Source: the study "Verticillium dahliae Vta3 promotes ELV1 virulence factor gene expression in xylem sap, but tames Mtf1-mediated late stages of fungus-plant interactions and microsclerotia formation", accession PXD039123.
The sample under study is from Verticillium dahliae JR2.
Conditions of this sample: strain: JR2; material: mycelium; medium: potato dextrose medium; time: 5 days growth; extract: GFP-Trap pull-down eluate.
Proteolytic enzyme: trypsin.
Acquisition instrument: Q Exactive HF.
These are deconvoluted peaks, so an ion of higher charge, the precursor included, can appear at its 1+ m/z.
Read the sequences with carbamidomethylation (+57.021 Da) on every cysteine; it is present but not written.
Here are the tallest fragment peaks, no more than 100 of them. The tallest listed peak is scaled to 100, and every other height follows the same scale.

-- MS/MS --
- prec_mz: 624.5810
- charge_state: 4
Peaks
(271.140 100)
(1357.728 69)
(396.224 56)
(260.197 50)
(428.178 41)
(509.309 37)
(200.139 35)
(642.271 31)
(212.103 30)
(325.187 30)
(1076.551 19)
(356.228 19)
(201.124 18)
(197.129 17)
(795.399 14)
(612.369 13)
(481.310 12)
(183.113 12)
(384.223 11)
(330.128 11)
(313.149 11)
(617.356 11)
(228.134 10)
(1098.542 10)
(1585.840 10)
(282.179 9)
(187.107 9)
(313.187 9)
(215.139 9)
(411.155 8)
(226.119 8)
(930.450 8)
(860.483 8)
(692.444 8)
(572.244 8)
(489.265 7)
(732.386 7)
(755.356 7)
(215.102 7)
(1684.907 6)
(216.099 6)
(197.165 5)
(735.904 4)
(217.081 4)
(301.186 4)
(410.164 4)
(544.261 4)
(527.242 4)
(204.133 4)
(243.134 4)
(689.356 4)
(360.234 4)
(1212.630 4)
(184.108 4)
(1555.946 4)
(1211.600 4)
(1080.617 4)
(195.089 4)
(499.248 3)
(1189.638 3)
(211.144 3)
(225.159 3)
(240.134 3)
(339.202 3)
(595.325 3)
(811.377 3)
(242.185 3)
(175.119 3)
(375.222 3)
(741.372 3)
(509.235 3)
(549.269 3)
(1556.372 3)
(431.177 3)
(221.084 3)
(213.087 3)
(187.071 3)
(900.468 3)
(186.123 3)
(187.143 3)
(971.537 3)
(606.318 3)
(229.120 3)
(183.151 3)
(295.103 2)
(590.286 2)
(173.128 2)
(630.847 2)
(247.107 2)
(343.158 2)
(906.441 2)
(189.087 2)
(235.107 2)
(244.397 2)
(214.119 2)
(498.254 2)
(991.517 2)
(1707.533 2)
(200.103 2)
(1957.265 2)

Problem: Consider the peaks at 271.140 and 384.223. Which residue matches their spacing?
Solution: The residue matching the gap of 113.083 is leucine or isoleucine (L/I), residue mass 113.084.

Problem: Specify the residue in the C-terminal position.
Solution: Lysine, written K.

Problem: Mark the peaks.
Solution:
* 260.197 = y2
* 375.222 = y3
* 489.265 = y4
* 617.356 = y5
* 732.386 = y6
* 860.483 = y7
* 1076.551 = y9
* 1189.638 = y10
* 630.847 = y11²⁺
* 1357.728 = y12
* 735.904 = y13²⁺
* 1585.840 = y14
* 1684.907 = y15
* 900.468 = y16²⁺
* 271.140 = b3
* 384.223 = b4
* 595.325 = b6
* 242.185 = y2-H2O
* 356.228 = a4
* 282.179 = LPA internal
* 313.149 = PNT internal
* 325.187 = NLP internal
* 330.128 = DVD internal
* 343.158 = NDL internal
* 428.178 = PNTD internal
* 431.177 = TDVD internal
* 498.254 = PALSE internal
* 527.242 = PNTDV internal
* 642.271 = PNTDVD internal

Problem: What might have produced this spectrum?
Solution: GVNLPNTDVDLPALSEKDKNDLK
Conf.: 99%

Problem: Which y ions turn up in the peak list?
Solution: y2, y3, y4, y5, y6, y7, y9, y10, y11, y12, y13, y14, y15 and y16.